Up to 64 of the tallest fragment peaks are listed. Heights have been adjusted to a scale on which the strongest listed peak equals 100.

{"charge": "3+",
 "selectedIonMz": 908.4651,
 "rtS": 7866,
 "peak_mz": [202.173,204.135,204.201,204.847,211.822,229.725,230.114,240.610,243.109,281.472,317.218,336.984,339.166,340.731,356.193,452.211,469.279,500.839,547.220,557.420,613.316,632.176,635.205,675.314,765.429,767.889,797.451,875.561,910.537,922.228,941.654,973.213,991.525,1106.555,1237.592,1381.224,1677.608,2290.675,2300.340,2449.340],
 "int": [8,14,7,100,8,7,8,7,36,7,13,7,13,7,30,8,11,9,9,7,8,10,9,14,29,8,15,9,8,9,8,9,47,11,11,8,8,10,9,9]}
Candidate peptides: {"NQLLTNILEFTQAMDPEGPFFLGK": "90%"}
Molecular formula: C125H191N29O37S
Monoisotopic mass: 2722.3676 Da
Precursor error: +2.1 ppm
Bonds covered: 11 of 23
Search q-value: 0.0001
Fragment assignments:
204.135	y2
317.218	y3
765.429	y7
991.525	y9
1106.555	y10
1237.592	y11
243.109	b2
356.193	b3
469.279	b4
797.451	b7
910.537	b8
339.166	b3-NH3
230.114	internal-TQ
675.314	internal-PEGPFF

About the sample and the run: Enzyme: trypsin. Note that the instrument was Q Exactive.